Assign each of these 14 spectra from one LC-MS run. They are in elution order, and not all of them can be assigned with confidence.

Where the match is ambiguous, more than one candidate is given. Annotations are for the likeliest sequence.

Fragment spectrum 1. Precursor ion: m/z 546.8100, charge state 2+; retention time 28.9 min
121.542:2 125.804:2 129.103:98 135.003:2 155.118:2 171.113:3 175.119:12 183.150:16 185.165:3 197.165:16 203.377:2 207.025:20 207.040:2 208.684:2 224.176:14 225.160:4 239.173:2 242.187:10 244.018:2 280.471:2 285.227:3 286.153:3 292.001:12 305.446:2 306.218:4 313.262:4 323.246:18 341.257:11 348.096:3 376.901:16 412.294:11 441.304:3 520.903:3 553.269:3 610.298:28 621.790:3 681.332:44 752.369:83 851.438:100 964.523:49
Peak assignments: [(175.119, "y1"), (553.269, "y4"), (610.298, "y5"), (681.332, "y6"), (752.369, "y7"), (851.438, "y8"), (964.523, "y9"), (242.187, "b2"), (341.257, "b3"), (412.294, "b4"), (286.153, "y2-NH3"), (224.176, "b2-H2O"), (225.160, "b2-NH3"), (323.246, "b3-H2O"), (313.262, "a3"), (171.113, "int. VA")]
Assignment: KLVAAGSYQR (99%)
Chemical formula: C48H81N15O14
Explained intensity: 64%
Protein match: Polyamine-modulated factor 1 (PMF1, Q6P1K2)
Position in protein: 48-57

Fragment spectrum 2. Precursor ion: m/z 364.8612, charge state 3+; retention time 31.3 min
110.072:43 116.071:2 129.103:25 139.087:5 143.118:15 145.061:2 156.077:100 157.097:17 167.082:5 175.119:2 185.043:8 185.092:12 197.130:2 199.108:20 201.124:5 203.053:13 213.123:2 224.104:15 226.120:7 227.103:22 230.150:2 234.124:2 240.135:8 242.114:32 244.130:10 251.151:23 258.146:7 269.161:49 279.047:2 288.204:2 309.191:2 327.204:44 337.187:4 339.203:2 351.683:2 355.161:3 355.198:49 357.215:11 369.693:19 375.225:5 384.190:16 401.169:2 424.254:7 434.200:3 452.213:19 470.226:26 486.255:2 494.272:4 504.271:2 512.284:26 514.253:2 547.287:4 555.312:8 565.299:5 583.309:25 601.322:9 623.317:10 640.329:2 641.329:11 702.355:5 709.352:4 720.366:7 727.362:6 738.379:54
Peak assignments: [(156.077, "y1"), (269.161, "y2"), (384.190, "y3"), (512.284, "y4"), (641.329, "y5"), (738.379, "y6"), (369.693, "y6^2"), (185.092, "b2"), (242.114, "b3"), (355.198, "b4"), (251.151, "y2-H2O"), (494.272, "y4-H2O"), (623.317, "y5-H2O"), (720.366, "y6-H2O"), (167.082, "b2-H2O"), (224.104, "b3-H2O"), (337.187, "b4-H2O"), (157.097, "a2"), (327.204, "a4"), (145.061, "int. SG"), (199.108, "int. PE-CO"), (227.103, "int. PE"), (230.150, "int. EK-CO"), (240.135, "int. EK-H2O"), (244.130, "int. KD"), (258.146, "int. EK"), (357.215, "int. KDL"), (470.226, "int. PEKD"), (486.255, "int. EKDL"), (583.309, "int. PEKDL"), (110.072, "imm(H)")]
Assignment: PSGIPEKDLH (99%)
Chemical formula: C48H77N13O16
Explained intensity: 79%
Protein match: Polyamine-modulated factor 1 (PMF1, Q6P1K2)
Position in protein: 125-134

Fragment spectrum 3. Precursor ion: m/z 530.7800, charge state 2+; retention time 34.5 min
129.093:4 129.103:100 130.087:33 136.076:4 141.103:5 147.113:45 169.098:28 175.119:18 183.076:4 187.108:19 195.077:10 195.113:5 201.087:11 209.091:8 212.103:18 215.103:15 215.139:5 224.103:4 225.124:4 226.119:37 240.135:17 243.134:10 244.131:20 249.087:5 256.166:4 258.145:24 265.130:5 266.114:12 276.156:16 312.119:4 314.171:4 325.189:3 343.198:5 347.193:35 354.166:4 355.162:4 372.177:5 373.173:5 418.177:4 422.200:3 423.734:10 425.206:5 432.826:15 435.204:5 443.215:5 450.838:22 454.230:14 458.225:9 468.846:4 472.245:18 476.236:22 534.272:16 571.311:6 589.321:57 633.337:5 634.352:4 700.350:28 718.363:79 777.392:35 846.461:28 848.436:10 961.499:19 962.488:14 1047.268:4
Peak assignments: [(147.113, "y1"), (276.156, "y2"), (347.193, "y3"), (476.236, "y4"), (589.321, "y5"), (718.363, "y6"), (846.461, "y7"), (423.734, "y7^2"), (215.103, "b2"), (343.198, "b3"), (472.245, "b4"), (129.103, "y1-H2O"), (130.087, "y1-NH3"), (258.145, "y2-H2O"), (458.225, "y4-H2O"), (571.311, "y5-H2O"), (700.350, "y6-H2O"), (325.189, "b3-H2O"), (454.230, "b4-H2O"), (187.108, "a2"), (183.076, "int. EA-H2O"), (201.087, "int. EA"), (215.139, "int. EL-CO"), (225.124, "int. EL-H2O"), (243.134, "int. EL"), (244.131, "int. DK"), (314.171, "int. LEA"), (354.166, "int. ELE-H2O"), (355.162, "int. DKE-H2O"), (372.177, "int. ELE"), (373.173, "int. DKE"), (443.215, "int. ELEA")]
Assignment: VDKELEAEK (99%)
Chemical formula: C45H77N11O18
Explained intensity: 65%
Protein match: GRIP and coiled-coil domain-containing protein 2 (GCC2, Q8IWJ2)
Position in protein: 1099-1107

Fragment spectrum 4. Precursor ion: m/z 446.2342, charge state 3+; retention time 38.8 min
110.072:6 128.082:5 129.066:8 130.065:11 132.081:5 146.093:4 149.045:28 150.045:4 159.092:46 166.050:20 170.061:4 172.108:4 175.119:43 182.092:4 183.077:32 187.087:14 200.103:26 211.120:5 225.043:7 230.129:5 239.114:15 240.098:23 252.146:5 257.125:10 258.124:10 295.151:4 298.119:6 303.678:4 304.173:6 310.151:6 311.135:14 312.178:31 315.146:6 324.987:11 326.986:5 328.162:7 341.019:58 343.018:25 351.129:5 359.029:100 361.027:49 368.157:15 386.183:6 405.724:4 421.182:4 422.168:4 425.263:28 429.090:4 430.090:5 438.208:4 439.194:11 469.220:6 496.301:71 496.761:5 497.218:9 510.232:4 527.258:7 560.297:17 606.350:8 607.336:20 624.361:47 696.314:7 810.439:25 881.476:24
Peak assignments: [(175.119, "y1"), (312.178, "y2"), (425.263, "y3"), (496.301, "y4"), (624.361, "y5"), (810.439, "y6"), (405.724, "y6^2"), (881.476, "y7"), (200.103, "b2"), (328.162, "b3"), (527.258, "b5"), (295.151, "y2-NH3"), (607.336, "y5-NH3"), (304.173, "y5-NH3^2"), (496.761, "y8-NH3^2"), (182.092, "b2-H2O"), (183.077, "b2-NH3"), (310.151, "b3-H2O"), (311.135, "b3-NH3"), (438.208, "b4-H2O"), (439.194, "b4-NH3"), (510.232, "b5-NH3"), (696.314, "b6-NH3"), (172.108, "a2"), (230.129, "int. AW-CO"), (257.125, "int. QQ"), (258.124, "int. AW"), (315.146, "int. WQ"), (386.183, "int. QAW"), (110.072, "imm(H)"), (159.092, "imm(W)")]
Assignment: AQQQAWQALHR (95%)
Chemical formula: C58H89N21O16
Explained intensity: 51%
Protein match: Polyamine-modulated factor 1 (PMF1, Q6P1K2)
Position in protein: 182-192

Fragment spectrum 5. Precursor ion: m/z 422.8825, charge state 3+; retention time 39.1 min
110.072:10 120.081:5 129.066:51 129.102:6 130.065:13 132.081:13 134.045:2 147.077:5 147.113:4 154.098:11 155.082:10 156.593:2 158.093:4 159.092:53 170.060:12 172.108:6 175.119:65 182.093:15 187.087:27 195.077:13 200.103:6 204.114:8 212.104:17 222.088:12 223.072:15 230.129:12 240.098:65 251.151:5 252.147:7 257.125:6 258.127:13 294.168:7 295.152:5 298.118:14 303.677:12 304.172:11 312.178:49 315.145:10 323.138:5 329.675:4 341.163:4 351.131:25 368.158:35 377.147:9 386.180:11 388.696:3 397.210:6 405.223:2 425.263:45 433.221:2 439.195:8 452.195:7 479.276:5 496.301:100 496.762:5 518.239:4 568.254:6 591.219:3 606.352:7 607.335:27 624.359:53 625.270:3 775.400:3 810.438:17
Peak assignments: [(175.119, "y1"), (312.178, "y2"), (156.593, "y2^2"), (425.263, "y3"), (496.301, "y4"), (624.359, "y5"), (810.438, "y6"), (257.125, "b2"), (158.093, "y1-NH3"), (294.168, "y2-H2O"), (295.152, "y2-NH3"), (479.276, "y4-NH3"), (607.335, "y5-NH3"), (304.172, "y5-NH3^2"), (397.210, "y6-NH3^2"), (240.098, "b2-NH3"), (368.158, "b3-H2O"), (439.195, "b4-H2O"), (625.270, "b5-H2O"), (172.108, "int. QA-CO"), (200.103, "int. QA"), (230.129, "int. AW-CO"), (251.151, "int. LH"), (258.127, "int. AW"), (315.145, "int. WQ"), (386.180, "int. AWQ"), (110.072, "imm(H)"), (159.092, "imm(W)")]
Assignment: QQQ[Deamidated]AWQALHR (85%); or Q[Deamidated]QQAWQALHR (10%)
The doubt is over which residue is modified.
Chemical formula: C55H83N19O16
Explained intensity: 64%
Protein match: Polyamine-modulated factor 1 (PMF1, Q6P1K2)
Position in protein: 183-192

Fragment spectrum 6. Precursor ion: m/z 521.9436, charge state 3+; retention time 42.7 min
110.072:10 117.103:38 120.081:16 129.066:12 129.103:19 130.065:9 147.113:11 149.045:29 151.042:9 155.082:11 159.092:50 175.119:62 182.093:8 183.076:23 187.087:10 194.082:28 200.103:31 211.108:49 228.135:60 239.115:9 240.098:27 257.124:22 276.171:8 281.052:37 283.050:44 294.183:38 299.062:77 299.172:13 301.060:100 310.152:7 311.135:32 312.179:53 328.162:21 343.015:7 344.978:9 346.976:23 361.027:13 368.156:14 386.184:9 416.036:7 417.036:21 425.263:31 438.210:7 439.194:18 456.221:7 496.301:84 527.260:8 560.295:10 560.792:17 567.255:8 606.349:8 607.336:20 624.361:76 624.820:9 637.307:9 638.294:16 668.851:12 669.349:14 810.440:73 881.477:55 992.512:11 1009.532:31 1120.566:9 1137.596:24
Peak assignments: [(175.119, "y1"), (312.179, "y2"), (425.263, "y3"), (496.301, "y4"), (624.361, "y5"), (810.440, "y6"), (881.477, "y7"), (1009.532, "y8"), (1137.596, "y9"), (668.851, "y11^2"), (228.135, "b2"), (299.172, "b3"), (607.336, "y5-NH3"), (992.512, "y8-NH3"), (1120.566, "y9-NH3"), (560.792, "y9-NH3^2"), (624.820, "y10-NH3^2"), (211.108, "b2-NH3"), (200.103, "int. QA"), (257.124, "int. QQ"), (328.162, "int. QAQ"), (386.184, "int. QAW"), (456.221, "int. QAQQ"), (110.072, "imm(H)"), (159.092, "imm(W)"), (669.349, "y11^2 isotope")]
Assignment: VQAQQQAWQALHR (99%)
Chemical formula: C68H106N24O19
Explained intensity: 52%
Protein match: Polyamine-modulated factor 1 (PMF1, Q6P1K2)
Position in protein: 180-192

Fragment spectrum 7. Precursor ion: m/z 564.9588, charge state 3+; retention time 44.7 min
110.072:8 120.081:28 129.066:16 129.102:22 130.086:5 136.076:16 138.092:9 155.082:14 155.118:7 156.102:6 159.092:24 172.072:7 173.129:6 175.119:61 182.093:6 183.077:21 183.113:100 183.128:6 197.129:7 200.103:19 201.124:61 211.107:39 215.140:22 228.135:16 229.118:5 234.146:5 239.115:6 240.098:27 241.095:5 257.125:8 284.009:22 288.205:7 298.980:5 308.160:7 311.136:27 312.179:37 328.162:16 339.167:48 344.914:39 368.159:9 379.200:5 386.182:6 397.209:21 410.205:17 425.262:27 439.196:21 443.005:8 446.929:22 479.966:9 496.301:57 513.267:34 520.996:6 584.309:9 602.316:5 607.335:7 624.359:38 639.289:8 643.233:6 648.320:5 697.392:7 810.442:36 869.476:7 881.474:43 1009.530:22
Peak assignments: [(175.119, "y1"), (312.179, "y2"), (425.262, "y3"), (496.301, "y4"), (624.359, "y5"), (810.442, "y6"), (881.474, "y7"), (1009.530, "y8"), (228.135, "b2"), (607.335, "y5-NH3"), (397.209, "y6-NH3^2"), (211.107, "b2-NH3"), (339.167, "b3-NH3"), (410.205, "b4-NH3"), (200.103, "int. QA"), (257.125, "int. QQ"), (328.162, "int. QQA"), (386.182, "int. QAW"), (110.072, "imm(H)"), (159.092, "imm(W)")]
Assignment: QVQAQ[Deamidated]QQAWQALHR (35%); or QVQAQQ[Deamidated]QAWQALHR (25%); or Q[Deamidated]VQAQQQAWQALHR (25%); or QVQ[Deamidated]AQQQAWQALHR (15%)
The doubt is over which residue is modified.
Protein match: Polyamine-modulated factor 1 (PMF1, Q6P1K2)
Position in protein: 179-192

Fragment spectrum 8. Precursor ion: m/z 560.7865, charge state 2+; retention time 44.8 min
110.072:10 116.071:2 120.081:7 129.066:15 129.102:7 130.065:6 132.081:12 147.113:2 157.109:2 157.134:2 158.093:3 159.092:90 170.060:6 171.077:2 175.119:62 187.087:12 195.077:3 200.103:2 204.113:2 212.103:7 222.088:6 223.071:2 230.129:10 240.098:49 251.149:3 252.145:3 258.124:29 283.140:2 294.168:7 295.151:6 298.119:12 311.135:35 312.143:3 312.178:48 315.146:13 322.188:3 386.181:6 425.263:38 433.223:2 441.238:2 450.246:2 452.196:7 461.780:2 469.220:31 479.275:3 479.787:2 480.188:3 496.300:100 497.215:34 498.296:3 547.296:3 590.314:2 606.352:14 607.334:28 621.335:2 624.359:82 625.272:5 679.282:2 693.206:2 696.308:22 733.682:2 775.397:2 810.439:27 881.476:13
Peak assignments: [(175.119, "y1"), (312.178, "y2"), (425.263, "y3"), (496.300, "y4"), (624.359, "y5"), (810.439, "y6"), (881.476, "y7"), (441.238, "y7^2"), (240.098, "b2"), (311.135, "b3"), (497.215, "b4"), (625.272, "b5"), (696.308, "b6"), (157.109, "y1-H2O"), (158.093, "y1-NH3"), (294.168, "y2-H2O"), (295.151, "y2-NH3"), (479.275, "y4-NH3"), (607.334, "y5-NH3"), (222.088, "b2-H2O"), (223.071, "b2-NH3"), (480.188, "b4-NH3"), (679.282, "b6-NH3"), (212.103, "a2"), (283.140, "a3"), (469.220, "a4"), (200.103, "int. QA"), (230.129, "int. AW-CO"), (251.149, "int. LH"), (258.124, "int. AW"), (315.146, "int. WQ"), (322.188, "int. ALH"), (386.181, "int. QAW"), (450.246, "int. QALH"), (110.072, "imm(H)"), (159.092, "imm(W)")]
Assignment: [Gln->pyro-Glu]-QQAWQALHR (99%)
Chemical formula: C50H73N17O13
Explained intensity: 85%
Protein match: Polyamine-modulated factor 1 (PMF1, Q6P1K2)
Position in protein: 184-192

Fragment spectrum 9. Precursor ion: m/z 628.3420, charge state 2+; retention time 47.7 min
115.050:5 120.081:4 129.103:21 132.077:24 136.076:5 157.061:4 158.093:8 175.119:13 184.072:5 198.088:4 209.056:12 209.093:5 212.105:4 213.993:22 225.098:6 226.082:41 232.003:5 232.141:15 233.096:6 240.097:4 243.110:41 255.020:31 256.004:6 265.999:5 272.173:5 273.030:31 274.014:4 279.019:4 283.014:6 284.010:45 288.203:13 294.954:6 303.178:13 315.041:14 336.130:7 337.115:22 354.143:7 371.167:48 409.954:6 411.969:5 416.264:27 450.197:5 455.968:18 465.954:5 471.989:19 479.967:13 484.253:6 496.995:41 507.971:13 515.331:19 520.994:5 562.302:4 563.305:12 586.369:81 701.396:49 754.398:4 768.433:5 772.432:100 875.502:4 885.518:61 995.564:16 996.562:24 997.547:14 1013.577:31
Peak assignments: [(175.119, "y1"), (232.141, "y2"), (303.178, "y3"), (416.264, "y4"), (515.331, "y5"), (586.369, "y6"), (701.396, "y7"), (772.432, "y8"), (885.518, "y9"), (1013.577, "y10"), (243.110, "b2"), (371.167, "b3"), (484.253, "b4"), (158.093, "y1-NH3"), (995.564, "y10-H2O"), (225.098, "b2-H2O"), (226.082, "b2-NH3"), (354.143, "b3-NH3")]
Assignment: NQQLADAVLAGR (99%)
Chemical formula: C52H90N18O18
Explained intensity: 53%
Protein match: Polyamine-modulated factor 1 (PMF1, Q6P1K2)
Position in protein: 159-170

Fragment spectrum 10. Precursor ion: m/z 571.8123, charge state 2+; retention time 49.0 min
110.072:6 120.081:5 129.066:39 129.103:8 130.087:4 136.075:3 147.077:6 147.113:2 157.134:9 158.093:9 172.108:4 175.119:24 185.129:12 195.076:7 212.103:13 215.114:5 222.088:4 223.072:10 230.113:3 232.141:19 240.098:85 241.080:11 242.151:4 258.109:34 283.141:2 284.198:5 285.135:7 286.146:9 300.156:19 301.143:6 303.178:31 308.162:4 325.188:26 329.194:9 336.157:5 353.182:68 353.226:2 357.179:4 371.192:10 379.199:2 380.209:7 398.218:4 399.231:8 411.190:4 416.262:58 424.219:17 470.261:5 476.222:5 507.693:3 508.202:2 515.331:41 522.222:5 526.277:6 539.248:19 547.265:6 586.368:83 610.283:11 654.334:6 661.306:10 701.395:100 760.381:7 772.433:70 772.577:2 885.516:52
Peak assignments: [(175.119, "y1"), (232.141, "y2"), (303.178, "y3"), (416.262, "y4"), (515.331, "y5"), (586.368, "y6"), (701.395, "y7"), (772.433, "y8"), (885.516, "y9"), (258.109, "b2"), (371.192, "b3"), (158.093, "y1-NH3"), (215.114, "y2-NH3"), (240.098, "b2-H2O"), (241.080, "b2-NH3"), (353.182, "b3-H2O"), (424.219, "b4-H2O"), (539.248, "b5-H2O"), (610.283, "b6-H2O"), (230.113, "a2"), (129.066, "int. AG"), (157.134, "int. LA-CO"), (185.129, "int. LA"), (242.151, "int. QL"), (284.198, "int. AVL"), (300.156, "int. LAD"), (357.179, "int. ADAV")]
Assignment: Q[Deamidated]QLADAVLAGR (95%); or QQ[Deamidated]LADAVLAGR (5%)
The doubt is over which residue is modified.
Chemical formula: C48H83N15O17
Explained intensity: 79%
Protein match: Polyamine-modulated factor 1 (PMF1, Q6P1K2)
Position in protein: 160-170

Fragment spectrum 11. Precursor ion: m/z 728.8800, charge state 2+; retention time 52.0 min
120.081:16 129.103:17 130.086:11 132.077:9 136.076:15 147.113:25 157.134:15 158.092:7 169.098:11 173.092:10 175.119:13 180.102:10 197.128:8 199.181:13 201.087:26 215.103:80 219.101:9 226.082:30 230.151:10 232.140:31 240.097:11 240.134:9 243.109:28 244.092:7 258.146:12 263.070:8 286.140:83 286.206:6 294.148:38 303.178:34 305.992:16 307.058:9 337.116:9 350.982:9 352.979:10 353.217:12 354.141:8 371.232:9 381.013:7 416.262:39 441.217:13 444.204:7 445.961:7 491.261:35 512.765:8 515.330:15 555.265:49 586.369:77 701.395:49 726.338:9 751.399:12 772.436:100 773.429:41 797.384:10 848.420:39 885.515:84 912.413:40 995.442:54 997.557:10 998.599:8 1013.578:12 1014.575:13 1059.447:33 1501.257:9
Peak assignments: [(175.119, "y1"), (232.140, "y2"), (303.178, "y3"), (416.262, "y4"), (515.330, "y5"), (586.369, "y6"), (701.395, "y7"), (772.436, "y8"), (885.515, "y9"), (1013.578, "y10"), (201.087, "b2"), (158.092, "y1-NH3"), (173.092, "a2"), (286.140, "int. DAV"), (1014.575, "y10 isotope")]
Assignment: AENQQLADAVLAGR at M+1 (55%); or AEN[Deamidated]QQLADAVLAGR (25%); or AENQ[Deamidated]QLADAVLAGR (5%); or AENQQ[Deamidated]LADAVLAGR (5%)
Protein match: Polyamine-modulated factor 1 (PMF1, Q6P1K2)
Position in protein: 157-170

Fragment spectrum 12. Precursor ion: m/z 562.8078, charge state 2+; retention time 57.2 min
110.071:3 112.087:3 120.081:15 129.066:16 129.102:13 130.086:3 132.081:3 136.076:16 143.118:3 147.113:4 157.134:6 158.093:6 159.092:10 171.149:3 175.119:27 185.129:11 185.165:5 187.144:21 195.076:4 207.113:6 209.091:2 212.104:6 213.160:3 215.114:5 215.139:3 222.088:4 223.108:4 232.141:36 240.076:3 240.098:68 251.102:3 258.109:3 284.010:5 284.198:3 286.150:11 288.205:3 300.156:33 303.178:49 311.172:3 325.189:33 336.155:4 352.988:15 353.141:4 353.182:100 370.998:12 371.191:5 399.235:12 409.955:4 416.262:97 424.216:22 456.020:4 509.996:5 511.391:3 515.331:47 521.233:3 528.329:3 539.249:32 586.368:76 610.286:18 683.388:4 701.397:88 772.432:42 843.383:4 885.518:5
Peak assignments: [(175.119, "y1"), (232.141, "y2"), (303.178, "y3"), (416.262, "y4"), (515.331, "y5"), (586.368, "y6"), (701.397, "y7"), (772.432, "y8"), (885.518, "y9"), (240.098, "b2"), (353.182, "b3"), (424.216, "b4"), (539.249, "b5"), (610.286, "b6"), (158.093, "y1-NH3"), (215.114, "y2-NH3"), (286.150, "y3-NH3"), (399.235, "y4-NH3"), (683.388, "y7-H2O"), (222.088, "b2-H2O"), (336.155, "b3-NH3"), (521.233, "b5-H2O"), (212.104, "a2"), (325.189, "a3"), (129.066, "int. AG"), (157.134, "int. LA-CO"), (185.129, "int. LA"), (185.165, "int. VL-CO"), (213.160, "int. VL"), (258.109, "int. ADA"), (284.198, "int. AVL"), (300.156, "int. LAD"), (371.191, "int. LADA"), (112.087, "imm(R-NH3)")]
Assignment: [Gln->pyro-Glu]-QQLADAVLAGR (99%)
Chemical formula: C48H81N15O16
Explained intensity: 83%
Protein match: Polyamine-modulated factor 1 (PMF1, Q6P1K2)
Position in protein: 160-170

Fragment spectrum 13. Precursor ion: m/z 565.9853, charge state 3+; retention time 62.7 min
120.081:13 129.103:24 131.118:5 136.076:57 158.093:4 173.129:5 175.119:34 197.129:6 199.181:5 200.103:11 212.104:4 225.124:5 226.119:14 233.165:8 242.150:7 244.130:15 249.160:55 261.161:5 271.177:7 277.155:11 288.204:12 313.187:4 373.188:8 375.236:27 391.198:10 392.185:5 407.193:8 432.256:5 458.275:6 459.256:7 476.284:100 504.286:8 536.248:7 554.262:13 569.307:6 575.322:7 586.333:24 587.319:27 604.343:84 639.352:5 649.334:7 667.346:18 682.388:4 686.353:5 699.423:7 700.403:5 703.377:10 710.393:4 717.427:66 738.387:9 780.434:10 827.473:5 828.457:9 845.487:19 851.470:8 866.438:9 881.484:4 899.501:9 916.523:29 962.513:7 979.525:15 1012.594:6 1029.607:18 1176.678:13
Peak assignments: [(175.119, "y1"), (288.204, "y2"), (375.236, "y3"), (476.284, "y4"), (604.343, "y5"), (717.427, "y6"), (845.487, "y7"), (916.523, "y8"), (1029.607, "y9"), (1176.678, "y10"), (277.155, "b2"), (392.185, "b3"), (667.346, "b5"), (780.434, "b6"), (851.470, "b7"), (979.525, "b8"), (158.093, "y1-NH3"), (271.177, "y2-NH3"), (458.275, "y4-H2O"), (459.256, "y4-NH3"), (586.333, "y5-H2O"), (587.319, "y5-NH3"), (699.423, "y6-H2O"), (700.403, "y6-NH3"), (827.473, "y7-H2O"), (828.457, "y7-NH3"), (899.501, "y8-NH3"), (649.334, "b5-H2O"), (249.160, "a2"), (639.352, "a5"), (200.103, "int. AQ"), (233.165, "int. FI-CO"), (242.150, "int. QL"), (244.130, "int. DK"), (261.161, "int. FI"), (313.187, "int. IAQ"), (391.198, "int. DKF"), (407.193, "int. YDK"), (504.286, "int. DKFI"), (554.262, "int. YDKF"), (120.081, "imm(F)"), (136.076, "imm(Y)")]
Assignment: IYDKFIAQLQTSIR (99%)
Chemical formula: C78H126N20O22
Explained intensity: 84%
Protein match: Polyamine-modulated factor 1 (PMF1, Q6P1K2)
Position in protein: 76-89

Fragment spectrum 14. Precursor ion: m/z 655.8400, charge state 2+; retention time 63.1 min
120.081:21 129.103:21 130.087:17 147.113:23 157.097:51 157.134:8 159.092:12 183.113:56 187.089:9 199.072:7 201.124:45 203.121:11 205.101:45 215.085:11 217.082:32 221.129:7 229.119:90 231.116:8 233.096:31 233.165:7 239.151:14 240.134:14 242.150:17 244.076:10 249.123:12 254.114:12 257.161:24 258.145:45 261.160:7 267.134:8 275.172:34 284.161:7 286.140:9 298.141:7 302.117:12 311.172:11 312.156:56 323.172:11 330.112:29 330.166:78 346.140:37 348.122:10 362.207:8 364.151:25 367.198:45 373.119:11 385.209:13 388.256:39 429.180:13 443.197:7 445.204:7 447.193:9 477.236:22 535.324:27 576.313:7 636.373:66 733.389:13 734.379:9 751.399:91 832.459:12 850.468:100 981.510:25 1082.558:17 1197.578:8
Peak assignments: [(147.113, "y1"), (275.172, "y2"), (388.256, "y3"), (535.324, "y4"), (636.373, "y5"), (751.399, "y6"), (850.468, "y7"), (981.510, "y8"), (1082.558, "y9"), (1197.578, "y10"), (229.119, "b2"), (330.166, "b3"), (129.103, "y1-H2O"), (130.087, "y1-NH3"), (257.161, "y2-H2O"), (258.145, "y2-NH3"), (733.389, "y6-H2O"), (734.379, "y6-NH3"), (367.198, "y6-H2O^2"), (832.459, "y7-H2O"), (312.156, "b3-H2O"), (443.197, "b4-H2O"), (201.124, "a2"), (199.072, "int. DT-H2O"), (203.121, "int. MV-CO"), (205.101, "int. TM-CO"), (215.085, "int. TM-H2O"), (217.082, "int. DT"), (221.129, "int. TF-CO"), (231.116, "int. MV"), (233.096, "int. TM"), (233.165, "int. FL-CO"), (242.150, "int. LQ"), (249.123, "int. TF"), (261.160, "int. FL"), (330.112, "int. DTM-H2O"), (346.140, "int. DTF-H2O"), (348.122, "int. DTM"), (362.207, "int. TFL"), (364.151, "int. DTF"), (447.193, "int. DTMV"), (477.236, "int. DTFL"), (120.081, "imm(F)")]
Assignment: LDTMVDTFLQK (99%)
Chemical formula: C58H95N13O19S
Explained intensity: 80%
Protein match: Polyamine-modulated factor 1 (PMF1, Q6P1K2)
Position in protein: 38-48

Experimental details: Derived from Homo sapiens. Fragmentation = HCD.